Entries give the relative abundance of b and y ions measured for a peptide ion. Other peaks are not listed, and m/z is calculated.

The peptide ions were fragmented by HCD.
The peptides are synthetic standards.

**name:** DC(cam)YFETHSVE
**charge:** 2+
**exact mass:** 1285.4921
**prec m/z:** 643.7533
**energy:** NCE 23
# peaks
    148.0604 Th, 36 (y1)
    247.1288 Th, 4 (y2)
    276.0649 Th, 100 (b2)
    334.1609 Th, 1 (y3)
    439.1282 Th, 32 (b3)
    471.2198 Th, 10 (y4)
    477.1765 Th, 2 (b7++)
    506.2245 Th, 7 (y8++)
    520.6926 Th, 14 (b8++)
    570.2267 Th, 11 (b9++)
    572.2675 Th, 20 (y5)
    701.3101 Th, 39 (y6)
    715.2392 Th, 4 (b5)
    816.2869 Th, 1 (b6)
    848.3785 Th, 65 (y7)
    953.3458 Th, 2 (b7)
    1011.4418 Th, 80 (y8)
    1040.3778 Th, 12 (b8)
    1139.4463 Th, 15 (b9)
END

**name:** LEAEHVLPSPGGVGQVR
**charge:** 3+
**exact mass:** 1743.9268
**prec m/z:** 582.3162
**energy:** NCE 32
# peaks
    175.1190 Th, 10 (y1)
    243.1339 Th, 11 (b2)
    274.1874 Th, 3 (y2)
    314.1711 Th, 2 (b3)
    340.1741 Th, 6 (b6++)
    385.2194 Th, 100 (y8++)
    396.7162 Th, 3 (b7++)
    402.2459 Th, 3 (y3)
    428.7354 Th, 3 (y9++)
    445.2425 Th, 5 (b8++)
    459.2674 Th, 38 (y4)
    477.2618 Th, 3 (y10++)
    558.3358 Th, 6 (y5)
    565.7957 Th, 2 (b11++)
    580.2725 Th, 15 (b5)
    615.3573 Th, 22 (y6)
    672.3787 Th, 54 (y7)
    679.3409 Th, 38 (b6)
    769.4315 Th, 39 (y8)
    792.4250 Th, 39 (b7)
    856.4636 Th, 10 (y9)
    889.4778 Th, 4 (b8)
    953.5163 Th, 11 (y10)
    976.5098 Th, 12 (b9)
    1066.6003 Th, 2 (y11)
    1187.6055 Th, 3 (b12)
END

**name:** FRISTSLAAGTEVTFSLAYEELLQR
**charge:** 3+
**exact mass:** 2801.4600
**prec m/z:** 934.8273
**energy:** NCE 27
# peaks
    175.1190 Th, 26 (y1)
    303.1739 Th, 26 (b5++)
    303.1775 Th, 26 (y2)
    416.2616 Th, 23 (y3)
    529.3456 Th, 17 (y4)
    658.3882 Th, 21 (y5)
    667.3591 Th, 16 (b13++)
    717.8830 Th, 23 (b14++)
    787.4308 Th, 37 (y6)
    805.4567 Th, 9 (b7)
    834.9332 Th, 14 (b16++)
    876.4938 Th, 19 (b8)
    926.9938 Th, 14 (b18++)
    947.5309 Th, 22 (b9)
    950.4942 Th, 100 (y7)
    1008.5255 Th, 21 (b19++)
    1021.5313 Th, 92 (y8)
    1134.6154 Th, 37 (y9)
    1221.6473 Th, 47 (y10)
    1234.6426 Th, 22 (b12)
    1333.7111 Th, 20 (b13)
    1368.7158 Th, 19 (y11)
    1469.7634 Th, 25 (y12)
    1568.8319 Th, 9 (y13)
    1581.8271 Th, 10 (b15)
END

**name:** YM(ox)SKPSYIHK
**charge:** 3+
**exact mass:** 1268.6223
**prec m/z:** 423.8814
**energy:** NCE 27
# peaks
    147.1128 Th, 19 (y1)
    199.1315 Th, 2 (y3++)
    263.6201 Th, 3 (b4++)
    280.6632 Th, 2 (y4++)
    284.1717 Th, 21 (y2)
    311.1060 Th, 17 (b2)
    312.1465 Th, 3 (b5++)
    355.6625 Th, 1 (b6++)
    372.7056 Th, 22 (y6++)
    397.2558 Th, 9 (y3)
    398.1380 Th, 5 (b3)
    436.7531 Th, 6 (y7++)
    480.2691 Th, 34 (y8++)
    493.7362 Th, 1 (b8++)
    526.2330 Th, 3 (b4)
    553.7868 Th, 100 (y9++)
    560.3191 Th, 9 (y4)
    562.2657 Th, 7 (b9++)
    647.3511 Th, 11 (y5)
    710.3178 Th, 2 (b6)
    744.4039 Th, 80 (y6)
    872.4988 Th, 3 (y7)
    873.3811 Th, 3 (b7)
    959.5309 Th, 1 (y8)
    986.4652 Th, 8 (b8)
END

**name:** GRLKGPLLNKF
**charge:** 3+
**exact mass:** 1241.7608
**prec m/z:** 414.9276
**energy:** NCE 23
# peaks
    166.0863 Th, 50 (y1)
    214.1299 Th, 3 (b2)
    228.1581 Th, 4 (b4++)
    256.6688 Th, 3 (b5++)
    261.1577 Th, 1 (y4++)
    294.1812 Th, 7 (y2)
    305.1952 Th, 11 (b6++)
    327.2139 Th, 3 (b3)
    361.7372 Th, 25 (b7++)
    366.2262 Th, 25 (y6++)
    394.7369 Th, 12 (y7++)
    408.2242 Th, 10 (y3)
    418.2793 Th, 13 (b8++)
    455.3089 Th, 31 (b4)
    475.3007 Th, 10 (b9++)
    512.3303 Th, 12 (b5)
    515.3264 Th, 3 (y9++)
    521.3082 Th, 22 (y4)
    539.3482 Th, 100 (b10++)
    634.3923 Th, 13 (y5)
    722.4672 Th, 3 (b7)
    731.4450 Th, 3 (y6)
    788.4665 Th, 3 (y7)
    835.5512 Th, 6 (b8)
    949.5942 Th, 4 (b9)
END

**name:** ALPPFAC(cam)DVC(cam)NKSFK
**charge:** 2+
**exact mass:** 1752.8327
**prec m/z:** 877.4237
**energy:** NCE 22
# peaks
    147.1128 Th, 1 (y1)
    185.1284 Th, 1 (b2)
    282.1812 Th, 1 (b3)
    294.1812 Th, 1 (y2)
    381.2133 Th, 1 (y3)
    526.3024 Th, 1 (b5)
    597.3395 Th, 1 (b6)
    623.3511 Th, 1 (y5)
    736.8367 Th, 1 (y12++)
    757.3702 Th, 1 (b7)
    783.3818 Th, 1 (y6)
    785.3630 Th, 100 (y13++)
    804.3709 Th, 1 (b14++)
    841.9051 Th, 1 (y14++)
    872.3971 Th, 1 (b8)
    882.4502 Th, 1 (y7)
    971.4655 Th, 1 (b9)
    997.4772 Th, 1 (y8)
    1157.5078 Th, 1 (y9)
    1228.5449 Th, 1 (y10)
    1375.6133 Th, 1 (y11)
    1472.6661 Th, 2 (y12)
    1569.7189 Th, 1 (y13)
END

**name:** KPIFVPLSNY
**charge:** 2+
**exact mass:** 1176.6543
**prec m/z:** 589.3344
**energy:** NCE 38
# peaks
    182.0812 Th, 18 (y1)
    226.1550 Th, 7 (b2)
    296.1241 Th, 7 (y2)
    339.2391 Th, 14 (b3)
    341.7180 Th, 3 (b6++)
    383.1561 Th, 3 (y3)
    486.3075 Th, 17 (b4)
    585.3759 Th, 100 (b5)
    593.2930 Th, 6 (y5)
    682.4286 Th, 5 (b6)
    795.5127 Th, 15 (b7)
    882.5447 Th, 7 (b8)
    996.5877 Th, 3 (b9)
END